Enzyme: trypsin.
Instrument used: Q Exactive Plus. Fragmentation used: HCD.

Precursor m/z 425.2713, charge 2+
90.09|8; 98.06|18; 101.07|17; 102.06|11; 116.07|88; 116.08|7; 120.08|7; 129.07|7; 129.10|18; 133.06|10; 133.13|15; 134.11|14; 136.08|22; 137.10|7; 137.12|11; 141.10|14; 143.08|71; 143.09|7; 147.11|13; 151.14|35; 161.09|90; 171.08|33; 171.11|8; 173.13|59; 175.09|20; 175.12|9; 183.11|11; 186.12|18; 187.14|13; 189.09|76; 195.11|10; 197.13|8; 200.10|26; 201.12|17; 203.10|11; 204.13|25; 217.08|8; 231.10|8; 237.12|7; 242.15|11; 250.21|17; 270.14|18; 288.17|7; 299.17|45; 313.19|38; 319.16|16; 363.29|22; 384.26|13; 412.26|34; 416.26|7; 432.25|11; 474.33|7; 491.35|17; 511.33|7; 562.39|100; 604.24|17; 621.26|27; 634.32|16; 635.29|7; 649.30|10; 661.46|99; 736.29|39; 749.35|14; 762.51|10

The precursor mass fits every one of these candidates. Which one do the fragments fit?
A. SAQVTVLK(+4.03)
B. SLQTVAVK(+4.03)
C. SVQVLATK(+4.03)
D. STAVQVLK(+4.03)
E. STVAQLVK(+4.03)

E.

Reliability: very strong
Fragment assignments: y5 = 562.39; y6 = 661.46; a2 = 161.09; b2 = 189.09; int(VAQ) = 299.17; int(AQL) = 313.19; y1 = 151.14; int(VAQL) = 412.26; b2-H2O = 171.08; y3 = 363.29; b3-H2O = 270.14; y4 = 491.35; y2 = 250.21; immonium Q = 101.07; y1-H2O = 133.13; y1-NH3 = 134.11; y7 = 762.51; y4-NH3 = 474.33; precursor-H2O(2+) = 416.26